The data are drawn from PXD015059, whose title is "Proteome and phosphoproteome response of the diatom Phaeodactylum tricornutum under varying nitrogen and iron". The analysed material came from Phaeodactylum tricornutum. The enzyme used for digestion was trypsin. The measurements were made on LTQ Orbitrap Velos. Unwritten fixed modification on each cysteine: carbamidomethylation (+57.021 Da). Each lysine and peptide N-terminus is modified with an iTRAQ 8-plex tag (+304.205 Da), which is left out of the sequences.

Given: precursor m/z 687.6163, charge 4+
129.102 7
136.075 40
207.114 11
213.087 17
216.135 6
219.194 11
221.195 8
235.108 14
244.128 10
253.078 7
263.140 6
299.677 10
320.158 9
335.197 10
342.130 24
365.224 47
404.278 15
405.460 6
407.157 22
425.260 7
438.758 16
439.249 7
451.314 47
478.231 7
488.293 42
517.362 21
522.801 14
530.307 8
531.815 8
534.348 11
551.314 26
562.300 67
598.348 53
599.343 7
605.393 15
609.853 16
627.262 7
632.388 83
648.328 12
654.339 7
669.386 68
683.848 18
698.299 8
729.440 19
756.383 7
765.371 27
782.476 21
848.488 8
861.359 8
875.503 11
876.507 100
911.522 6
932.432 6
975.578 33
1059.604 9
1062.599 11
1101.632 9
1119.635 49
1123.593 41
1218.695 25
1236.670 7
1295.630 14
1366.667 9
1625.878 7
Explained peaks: 451.314 (y1), 598.348 (y2), 299.677 (y2^2), 669.386 (y3), 335.197 (y3^2), 782.476 (y4), 911.522 (y5), 1123.593 (y7), 562.300 (y7^2), 1295.630 (y9), 648.328 (y9^2), 1366.667 (y10), 683.848 (y10^2), 765.371 (y11^2), 404.278 (b1), 517.362 (b2), 632.388 (b3), 729.440 (b4), 876.507 (b5), 975.578 (b6), 1062.599 (b7), 1119.635 (b8), 1218.695 (b9), 534.348 (y2-CH4SO), 605.393 (y3-CH4SO), 1101.632 (b8-H2O), 213.087 (DP internal), 235.108 (YA internal), 244.128 (VSG internal), 320.158 (GVY internal), 342.130 (PDE internal), 136.075 (immonium Y)
Matches:
- VIDPFVSGVYAGDPDELAM[Oxidation]K - 0.99
Precursor mass error: +0.4 ppm | Explained intensity: 71% | Backbone bonds with an ion: 17 of 19 | Protein's organism: Phaeodactylum tricornutum | Precursor neutral mass: 2746.436 Da